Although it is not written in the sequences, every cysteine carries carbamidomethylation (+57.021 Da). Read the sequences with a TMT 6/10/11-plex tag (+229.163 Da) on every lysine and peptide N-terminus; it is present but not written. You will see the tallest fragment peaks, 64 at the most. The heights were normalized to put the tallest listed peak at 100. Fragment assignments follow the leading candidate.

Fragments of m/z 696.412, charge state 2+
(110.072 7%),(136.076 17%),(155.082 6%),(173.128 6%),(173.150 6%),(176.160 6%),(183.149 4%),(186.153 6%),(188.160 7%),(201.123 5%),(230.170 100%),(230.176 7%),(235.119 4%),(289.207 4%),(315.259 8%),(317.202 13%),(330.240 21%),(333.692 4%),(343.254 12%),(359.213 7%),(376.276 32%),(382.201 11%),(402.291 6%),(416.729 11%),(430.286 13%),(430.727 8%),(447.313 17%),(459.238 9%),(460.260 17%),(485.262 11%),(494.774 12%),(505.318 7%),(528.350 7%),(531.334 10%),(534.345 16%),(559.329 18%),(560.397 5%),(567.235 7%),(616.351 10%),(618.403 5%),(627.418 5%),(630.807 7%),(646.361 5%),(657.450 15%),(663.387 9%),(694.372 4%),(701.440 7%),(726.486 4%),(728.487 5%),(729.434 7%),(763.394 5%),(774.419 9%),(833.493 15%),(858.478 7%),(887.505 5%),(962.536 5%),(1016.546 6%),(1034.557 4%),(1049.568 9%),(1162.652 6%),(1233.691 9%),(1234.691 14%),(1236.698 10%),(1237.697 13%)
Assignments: 230.170 [whole tag], 376.276 [y1], 559.329 [b3], 534.345 [y3], 833.493 [y6], 430.286 [b2], 343.254 [b1], 531.334 [a3], 616.351 [b4], 663.387 [y4], 1049.568 [y8], 315.259 [a1], 858.478 [b6], 701.440 [a5], 729.434 [b5], 402.291 [a2], 1016.546 [b8], 962.536 [y7], 646.361 [y4-NH3]
Sequences that fit:
1) LSEGLEGTK 99%
Modified residues: only the fixed ones | Elemental formula: C55[13C]8H108N12[15N]2O20 | Calculated mass: 1390.8073 Da | Explained intensity: 44% | Cleavages seen: 7 of 8 | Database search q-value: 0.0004 | Species: Homo sapiens | Neutral mass: 1390.809 Da

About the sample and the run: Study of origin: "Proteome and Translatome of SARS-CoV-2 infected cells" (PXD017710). Source organism: Homo sapiens. Conditions of this sample: run type: fraction series; material: cells; fraction: 3. Digestion was done with trypsin. The instrument was Q Exactive HF, and the fragmentation method was HCD.